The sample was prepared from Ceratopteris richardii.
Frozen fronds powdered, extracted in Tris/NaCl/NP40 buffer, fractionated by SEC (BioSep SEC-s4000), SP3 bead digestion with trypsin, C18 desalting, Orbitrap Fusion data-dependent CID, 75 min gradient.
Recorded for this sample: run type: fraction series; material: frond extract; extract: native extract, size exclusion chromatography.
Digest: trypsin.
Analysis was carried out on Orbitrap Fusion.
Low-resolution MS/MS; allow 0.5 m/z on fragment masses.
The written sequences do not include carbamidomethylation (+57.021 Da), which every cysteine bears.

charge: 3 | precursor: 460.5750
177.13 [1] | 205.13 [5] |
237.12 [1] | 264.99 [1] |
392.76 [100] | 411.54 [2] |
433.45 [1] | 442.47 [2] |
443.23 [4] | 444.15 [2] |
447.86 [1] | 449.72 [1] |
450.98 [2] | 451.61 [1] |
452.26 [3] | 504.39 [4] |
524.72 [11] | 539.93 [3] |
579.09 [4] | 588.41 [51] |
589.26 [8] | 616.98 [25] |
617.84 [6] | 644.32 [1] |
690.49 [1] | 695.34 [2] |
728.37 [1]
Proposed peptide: FGPAAAHFVTFSK [high]
Monoisotopic mass: 1378.7034 Da | Precursor error: -0.1 ppm | Matched intensity: 77% | Cleavages seen: 4 of 12 | Precursor neutral mass: 1378.703 Da | Order not fixed by the main ion series: A5-K13
Annotated peaks:
392.76 → y11+++
588.41 → y11++
616.98 → y12++
205.13 → b2
504.39 → y9++
539.93 → y10++